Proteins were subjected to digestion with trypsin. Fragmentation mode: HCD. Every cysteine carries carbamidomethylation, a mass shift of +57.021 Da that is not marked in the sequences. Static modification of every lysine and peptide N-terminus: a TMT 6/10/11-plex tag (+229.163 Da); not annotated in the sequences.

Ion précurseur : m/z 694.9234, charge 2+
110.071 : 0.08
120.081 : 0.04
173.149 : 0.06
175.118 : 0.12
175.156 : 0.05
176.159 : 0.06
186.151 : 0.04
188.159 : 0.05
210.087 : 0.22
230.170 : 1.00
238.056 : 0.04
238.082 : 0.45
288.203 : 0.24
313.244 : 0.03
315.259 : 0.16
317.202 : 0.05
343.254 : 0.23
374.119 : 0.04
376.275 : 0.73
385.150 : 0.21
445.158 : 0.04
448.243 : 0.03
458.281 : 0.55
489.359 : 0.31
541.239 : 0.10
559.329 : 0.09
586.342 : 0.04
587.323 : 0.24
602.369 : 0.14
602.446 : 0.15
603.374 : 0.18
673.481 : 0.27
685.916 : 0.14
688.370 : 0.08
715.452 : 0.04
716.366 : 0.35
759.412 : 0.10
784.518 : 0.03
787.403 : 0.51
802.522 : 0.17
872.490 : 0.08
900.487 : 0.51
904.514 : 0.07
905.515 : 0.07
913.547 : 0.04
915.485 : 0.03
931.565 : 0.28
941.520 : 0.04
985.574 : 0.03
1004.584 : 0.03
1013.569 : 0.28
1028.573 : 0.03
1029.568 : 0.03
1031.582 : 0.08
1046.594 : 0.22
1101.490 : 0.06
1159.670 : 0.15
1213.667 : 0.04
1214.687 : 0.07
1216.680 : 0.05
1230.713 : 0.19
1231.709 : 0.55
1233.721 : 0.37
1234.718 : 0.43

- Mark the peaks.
  230.170 (intact tag), 376.275 (y1), 458.281 (b2), 787.403 (b5), 900.487 (b6), 716.366 (b4), 489.359 (y2), 931.565 (y6), 1013.569 (b7), 673.481 (y4), 587.323 (b3), 343.254 (b1), 1046.594 (y7), 802.522 (y5), 315.259 (a1), 602.446 (y3), 685.916 (precursor-H2O(2+)), 759.412 (a5), 559.329 (a3), 688.370 (a4), 872.490 (a6), 913.547 (y6-H2O), 374.119 (internal-DEE), 445.158 (internal-DEEA), 1029.568 (y7-NH3), 1028.573 (y7-H2O), 985.574 (a7), 784.518 (y5-H2O)

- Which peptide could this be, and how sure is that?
  LDEEALLK (99%)

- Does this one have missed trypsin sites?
  Zero.

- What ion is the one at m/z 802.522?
  The m/z 802.522 peak is y5, meaning the last 5 residues (EALLK), charge 1+.